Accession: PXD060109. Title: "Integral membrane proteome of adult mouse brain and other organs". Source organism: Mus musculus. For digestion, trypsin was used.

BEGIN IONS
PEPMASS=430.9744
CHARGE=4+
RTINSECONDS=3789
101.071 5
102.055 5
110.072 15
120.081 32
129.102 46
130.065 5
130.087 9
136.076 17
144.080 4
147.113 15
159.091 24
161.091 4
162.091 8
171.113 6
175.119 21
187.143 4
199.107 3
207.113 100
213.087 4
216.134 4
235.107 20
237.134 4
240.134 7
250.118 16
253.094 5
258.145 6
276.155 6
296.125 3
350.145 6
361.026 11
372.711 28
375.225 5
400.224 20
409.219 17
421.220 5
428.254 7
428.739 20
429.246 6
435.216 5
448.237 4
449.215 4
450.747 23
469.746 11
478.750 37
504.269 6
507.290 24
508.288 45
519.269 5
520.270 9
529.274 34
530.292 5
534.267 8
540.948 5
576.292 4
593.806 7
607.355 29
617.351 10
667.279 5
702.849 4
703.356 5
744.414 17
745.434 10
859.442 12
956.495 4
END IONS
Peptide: TSKEDTWQKLEVEK (99%)
Modified residues: none; Formula: C75H121N19O27; Calculated mass: 1719.8679 Da; Mass error: +0.3 ppm; Backbone bonds with an ion: 8 of 13; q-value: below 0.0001; Organism: Mus musculus; Neutral mass: 1719.868 Da; Residues whose order the peaks leave open: T1-K3, E4-T6, W7-Q8
Fragment assignments: y1 = 147.113; y2 = 276.155; y3 = 375.225; y4 = 504.269; y5 = 617.351; y6 = 745.434; y8++ = 530.292; y11++ = 702.849; y1-H2O = 129.102; y1-NH3 = 130.087; y2-H2O = 258.145; y7-H2O++ = 428.254; y7-NH3++ = 428.739; a2 = 161.091; Q immonium = 101.071; E immonium = 102.055; W immonium = 159.091; y11++ M+1 = 703.356
Probable co-eluting peptide: SFTPDHVVYAR/3 at m/z 431.22, with y1 = 175.119; b2 = 235.107; y3 = 409.219; y4 = 508.288; y5 = 607.355; y6 = 744.414; y7 = 859.442; y8 = 956.495